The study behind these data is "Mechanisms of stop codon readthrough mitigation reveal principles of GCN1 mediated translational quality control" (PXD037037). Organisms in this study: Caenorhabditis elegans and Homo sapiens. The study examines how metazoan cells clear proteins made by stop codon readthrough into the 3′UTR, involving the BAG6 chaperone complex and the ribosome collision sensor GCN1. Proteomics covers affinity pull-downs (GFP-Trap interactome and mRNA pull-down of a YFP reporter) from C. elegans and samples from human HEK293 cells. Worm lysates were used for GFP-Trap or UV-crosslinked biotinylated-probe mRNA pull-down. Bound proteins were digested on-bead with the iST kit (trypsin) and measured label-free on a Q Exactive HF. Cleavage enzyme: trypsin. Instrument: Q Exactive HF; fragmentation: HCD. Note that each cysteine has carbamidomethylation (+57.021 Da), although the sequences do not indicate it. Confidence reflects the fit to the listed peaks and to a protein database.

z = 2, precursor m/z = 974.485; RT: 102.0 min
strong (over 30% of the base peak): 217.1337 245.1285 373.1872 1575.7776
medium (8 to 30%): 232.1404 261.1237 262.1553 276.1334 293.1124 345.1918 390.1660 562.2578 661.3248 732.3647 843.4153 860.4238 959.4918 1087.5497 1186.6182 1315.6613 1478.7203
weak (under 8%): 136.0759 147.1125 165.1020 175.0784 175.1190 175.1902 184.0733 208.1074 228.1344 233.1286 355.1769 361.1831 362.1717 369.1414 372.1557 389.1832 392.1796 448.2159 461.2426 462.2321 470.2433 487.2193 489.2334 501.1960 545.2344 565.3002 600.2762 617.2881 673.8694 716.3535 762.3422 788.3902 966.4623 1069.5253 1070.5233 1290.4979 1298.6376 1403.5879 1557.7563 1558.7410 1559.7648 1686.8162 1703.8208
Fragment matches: 175.1190 (y1 +R) | 232.1404 (y2 +G) | 361.1831 (y3 +E) | 448.2159 (y4 +S) | 562.2578 (y5 +N) | 661.3248 (y6 +V) | 732.3647 (y7 +A) | 860.4238 (y8 +Q) | 959.4918 (y9 +V) | 1087.5497 (y10 +Q) | 1186.6182 (y11 +V) | 1315.6613 (y12 +E) | 1478.7203 (y13 +Y) | 1575.7776 (y14 +P) | 788.3902 (y14++) | 1703.8208 (y15 +Q) | 245.1285 (b2 +PF) | 373.1872 (b3 +Q) | 470.2433 (b4 +P) | 762.3422 (b6 +YE) | 545.2344 (y5-NH3) | 1298.6376 (y12-NH3) | 1557.7563 (y14-H2O) | 1558.7410 (y14-NH3) | 1686.8162 (y15-NH3) | 355.1769 (b3-H2O) | 1070.5233 (b9-H2O) | 217.1337 (a2) | 345.1918 (a3) | 228.1344 (internal-VQ) | 233.1286 (internal-PY-CO) | 261.1237 (internal-PY) | 276.1334 (internal-FQ) | 293.1124 (internal-YE) | 372.1557 (internal-PYE-H2O) | 389.1832 (internal-QPY) | 390.1660 (internal-PYE) | 392.1796 (internal-YEV) | 489.2334 (internal-PYEV) | 136.0759 (immonium Y)
Best match: PFQPYEVQVQAVNSEGR
Chance of being right: 0.99
Elemental formula: C86H130N24O28; Matched intensity: 84%; Cleavages seen: 15 of 16; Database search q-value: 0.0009; Source protein: Neuroglian (sax-7, Q53U87); Protein's organism: Caenorhabditis elegans